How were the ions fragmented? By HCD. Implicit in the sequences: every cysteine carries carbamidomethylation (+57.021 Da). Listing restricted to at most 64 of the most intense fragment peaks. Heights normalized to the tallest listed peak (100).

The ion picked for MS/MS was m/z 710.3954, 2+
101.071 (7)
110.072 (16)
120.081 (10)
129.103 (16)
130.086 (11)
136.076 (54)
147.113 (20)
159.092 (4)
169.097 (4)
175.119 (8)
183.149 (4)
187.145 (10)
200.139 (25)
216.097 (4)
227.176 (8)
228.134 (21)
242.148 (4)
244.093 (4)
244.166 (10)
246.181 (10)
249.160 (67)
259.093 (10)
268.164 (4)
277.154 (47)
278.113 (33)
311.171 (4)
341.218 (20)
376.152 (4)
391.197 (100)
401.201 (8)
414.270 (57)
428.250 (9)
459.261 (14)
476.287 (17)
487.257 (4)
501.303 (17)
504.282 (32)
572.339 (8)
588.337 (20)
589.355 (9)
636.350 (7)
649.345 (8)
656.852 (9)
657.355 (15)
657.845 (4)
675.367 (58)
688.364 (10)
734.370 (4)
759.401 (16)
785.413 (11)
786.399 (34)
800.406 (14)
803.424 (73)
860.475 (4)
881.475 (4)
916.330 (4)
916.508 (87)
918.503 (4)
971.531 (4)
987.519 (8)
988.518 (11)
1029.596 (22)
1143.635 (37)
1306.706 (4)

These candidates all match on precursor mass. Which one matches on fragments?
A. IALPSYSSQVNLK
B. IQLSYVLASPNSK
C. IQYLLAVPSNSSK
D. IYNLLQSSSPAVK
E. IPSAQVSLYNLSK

D - IYNLLQSSSPAVK.

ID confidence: 99%
Labelled peaks: 147.11 (y1) | 246.18 (y2) | 414.27 (y4) | 501.30 (y5) | 588.34 (y6) | 675.37 (y7) | 803.42 (y8) | 916.51 (y9) | 1029.60 (y10) | 1143.64 (y11) | 1306.71 (y12) | 277.15 (b2) | 391.20 (b3) | 504.28 (b4) | 129.10 (y1-H2O) | 130.09 (y1-NH3) | 657.36 (y7-H2O) | 785.41 (y8-H2O) | 786.40 (y8-NH3) | 487.26 (b4-NH3) | 988.52 (b9-H2O) | 249.16 (a2) | 476.29 (a4) | 169.10 (int. PA) | 200.14 (int. NL-CO) | 216.10 (int. QS) | 227.18 (int. LL) | 228.13 (int. NL) | 242.15 (int. LQ) | 268.16 (int. PAV) | 278.11 (int. YN) | 341.22 (int. NLL) | 101.07 (imm Q) | 136.08 (imm Y)